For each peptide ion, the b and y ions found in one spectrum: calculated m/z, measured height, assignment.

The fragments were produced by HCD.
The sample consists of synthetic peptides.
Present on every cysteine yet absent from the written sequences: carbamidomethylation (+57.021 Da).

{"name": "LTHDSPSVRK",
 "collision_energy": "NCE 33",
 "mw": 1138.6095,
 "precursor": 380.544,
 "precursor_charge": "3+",
 "mz": [147.113, 215.139, 293.687, 303.214, 402.282, 463.246, 489.314, 513.770, 554.257, 586.367, 673.399, 788.426],
 "abundance": [8700, 1400, 3899, 1200, 5200, 5400, 9999, 1700, 2700, 9901, 8700, 9901],
 "label": ["y1", "b2", "y5^2", "y2", "y3", "y8^2", "y4", "y9^2", "b5", "y5", "y6", "y7"]}

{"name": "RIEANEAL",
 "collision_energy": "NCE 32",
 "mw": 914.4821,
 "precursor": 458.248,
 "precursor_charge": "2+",
 "mz": [132.102, 203.139, 270.192, 292.661, 357.182, 392.701, 399.235, 470.272, 584.315, 713.358, 784.395],
 "abundance": [3401, 1000, 500, 100, 300, 300, 1500, 1400, 5000, 9999, 2600],
 "label": ["y1", "y2", "b2", "b5^2", "b6^2", "b7^2", "b3", "b4", "b5", "b6", "b7"]}

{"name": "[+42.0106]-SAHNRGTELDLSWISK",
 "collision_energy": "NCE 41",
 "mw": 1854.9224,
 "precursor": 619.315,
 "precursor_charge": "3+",
 "mz": [147.113, 234.145, 304.649, 333.159, 338.146, 347.229, 383.683, 448.204, 452.189, 504.746, 533.308, 562.260, 608.290, 618.802, 620.340, 662.318, 665.311, 733.424, 766.359, 848.451, 895.402, 1008.486, 1123.513, 1236.597, 1323.629],
 "abundance": [3999, 9101, 400, 500, 1600, 1800, 1500, 3601, 500, 1300, 500, 9999, 500, 800, 600, 500, 100, 300, 600, 300, 1300, 300, 2600, 200, 500],
 "label": ["y1", "y2", "b5^2", "b6^2", "b3", "y3", "b7^2", "b8^2", "b4", "b9^2", "y4", "b10^2", "b5", "b11^2", "y5", "b12^2", "b6", "y6", "b7", "y7", "b8", "b9", "b10", "b11", "b12"]}

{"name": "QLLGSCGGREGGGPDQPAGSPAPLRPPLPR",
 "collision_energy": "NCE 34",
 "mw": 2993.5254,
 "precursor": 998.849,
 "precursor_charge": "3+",
 "mz": [175.119, 242.150, 272.172, 355.234, 473.303, 557.348, 579.361, 600.864, 629.375, 713.420, 777.449, 883.489, 912.000, 969.021, 1033.542, 1058.505, 1113.689, 1208.593, 1320.657, 1377.199, 1410.714, 1441.649, 1569.707],
 "abundance": [1400, 1899, 1000, 800, 800, 1600, 3798, 500, 300, 2300, 9999, 500, 300, 1100, 700, 300, 800, 800, 400, 600, 600, 5400, 700],
 "label": ["y1", "b2", "y2", "b3", "y8^2", "y10^2", "y5", "y11^2", "y12^2", "y14^2", "y15^2", "y17^2", "y18^2", "y20^2", "y21^2", "b10", "y10", "b25^2", "y27^2", "y28^2", "b29^2", "b15", "b16"]}

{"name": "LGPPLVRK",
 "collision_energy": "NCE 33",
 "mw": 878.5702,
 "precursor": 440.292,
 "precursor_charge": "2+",
 "mz": [147.113, 171.113, 268.166, 303.214, 306.713, 355.240, 365.218, 383.750, 402.282, 515.366, 612.419, 709.472, 766.493],
 "abundance": [500, 600, 100, 300, 2500, 8598, 100, 1899, 500, 1000, 9999, 1500, 2199],
 "label": ["y1", "b2", "b3", "y2", "y5^2", "y6^2", "b4", "y7^2", "y3", "y4", "y5", "y6", "y7"]}

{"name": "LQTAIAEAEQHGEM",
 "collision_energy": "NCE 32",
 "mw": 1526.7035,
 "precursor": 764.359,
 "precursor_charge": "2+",
 "mz": [242.150, 343.198, 401.163, 414.235, 473.181, 601.240, 730.282, 801.320, 930.362, 1001.399, 1114.483, 1185.521, 1286.568],
 "abundance": [9999, 3100, 500, 2199, 6201, 1500, 1100, 2900, 3100, 9101, 3701, 2800, 5898],
 "label": ["b2", "b3", "y7^2", "b4", "y4", "y5", "y6", "y7", "y8", "y9", "y10", "y11", "y12"]}

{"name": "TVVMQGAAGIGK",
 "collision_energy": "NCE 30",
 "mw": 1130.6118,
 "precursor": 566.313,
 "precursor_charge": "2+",
 "mz": [147.113, 201.123, 204.134, 300.192, 317.218, 351.201, 374.240, 416.721, 431.232, 445.277, 466.255, 516.314, 573.336, 701.394, 815.408, 832.435, 931.503],
 "abundance": [300, 9999, 1600, 3999, 400, 600, 1500, 1000, 300, 1100, 600, 600, 5297, 3999, 200, 7797, 9901],
 "label": ["y1", "b2", "y2", "b3", "y3", "y8^2", "y4", "y9^2", "b4", "y5", "y10^2", "y6", "y7", "y8", "b9", "y9", "y10"]}

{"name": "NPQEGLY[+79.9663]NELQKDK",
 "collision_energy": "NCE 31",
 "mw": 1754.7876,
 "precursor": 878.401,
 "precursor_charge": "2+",
 "mz": [147.113, 212.103, 262.140, 340.162, 390.235, 469.204, 518.293, 526.226, 615.792, 631.377, 639.310, 644.303, 760.420, 772.853, 805.348, 821.380, 874.463, 882.339, 1117.493, 1230.577, 1287.598, 1416.641],
 "abundance": [700, 900, 2099, 2400, 2500, 1999, 1500, 300, 300, 1300, 300, 800, 700, 800, 300, 9999, 1300, 400, 2500, 1100, 5600, 1999],
 "label": ["y1", "b2", "y2", "b3", "y3", "b4", "y4", "b5", "y9^2", "y5", "b6", "y10^2", "y6", "y12^2", "b13^2", "y13^2", "y7", "b7", "y8", "y9", "y10", "y11"]}

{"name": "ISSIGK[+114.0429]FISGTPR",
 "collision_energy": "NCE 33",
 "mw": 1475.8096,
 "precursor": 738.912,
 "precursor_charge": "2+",
 "mz": [175.119, 201.123, 272.172, 288.155, 430.241, 510.285, 517.273, 538.796, 595.338, 630.357, 638.854, 682.370, 700.399, 777.425, 847.467, 960.551, 1019.563, 1076.585, 1189.669, 1276.701, 1363.733],
 "abundance": [1000, 1400, 1899, 1000, 1899, 600, 5000, 1100, 500, 3701, 800, 1500, 600, 7997, 600, 400, 2700, 9999, 1300, 1400, 500],
 "label": ["y1", "b2", "y2", "b3", "y4", "y8^2", "y5", "y9^2", "y10^2", "y6", "y11^2", "y12^2", "b6", "y7", "b7", "b8", "y8", "y9", "y10", "y11", "y12"]}